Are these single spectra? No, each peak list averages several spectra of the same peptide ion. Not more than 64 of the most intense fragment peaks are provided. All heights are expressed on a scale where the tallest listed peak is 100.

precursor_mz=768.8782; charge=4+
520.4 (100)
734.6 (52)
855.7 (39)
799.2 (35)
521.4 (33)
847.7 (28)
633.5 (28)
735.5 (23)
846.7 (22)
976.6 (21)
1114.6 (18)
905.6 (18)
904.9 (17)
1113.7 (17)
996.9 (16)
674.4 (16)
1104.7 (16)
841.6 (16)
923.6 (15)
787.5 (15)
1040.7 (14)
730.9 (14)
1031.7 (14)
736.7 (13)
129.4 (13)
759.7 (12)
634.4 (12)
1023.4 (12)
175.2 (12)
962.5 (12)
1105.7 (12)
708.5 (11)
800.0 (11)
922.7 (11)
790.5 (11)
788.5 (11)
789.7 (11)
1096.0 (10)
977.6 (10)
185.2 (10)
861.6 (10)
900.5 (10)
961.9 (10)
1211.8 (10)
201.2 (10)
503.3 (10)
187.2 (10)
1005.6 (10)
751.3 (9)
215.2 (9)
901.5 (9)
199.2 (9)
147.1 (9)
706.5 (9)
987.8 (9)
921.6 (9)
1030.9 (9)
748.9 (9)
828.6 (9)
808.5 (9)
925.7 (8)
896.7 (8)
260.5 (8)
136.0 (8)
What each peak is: 175.2 (y(1) +R), 520.4 (y(4) +PTF), 633.5 (y(5) +L), 734.6 (y(6) +T), 847.7 (y(7) +L), 976.6 (y(8) +E), 674.4 (b(5)), 787.5 (b(6) +I), 900.5 (b(7) +I), 799.2 (b(14)(2+)), 855.7 (b(15)(2+) +I), 904.9 (b(16)(2+) +V), 1005.6 (b(18)(2+) +NS), 1113.7 (b(20)(2+) +SE), 1104.7 (b(20)-18(2+)), 1211.8 (b(22)-18(2+)), 136.0 (immonium Y), 521.4 (y(4) 13C), 634.4 (y(5) 13C), 735.5 (y(6) 13C), 977.6 (y(8) 13C)
Proposed sequence: EEYDHIIGTSEHGQIVNSSELTLPTFR
ID confidence: 0.99
Modified residues: none
Formula: C134H206N36O47
Theoretical neutral mass: 3071.4836 Da

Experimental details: Sample source (organism): Zea mays. MS/MS fragmentation: HCD. Fragment tolerance: 0.5 m/z.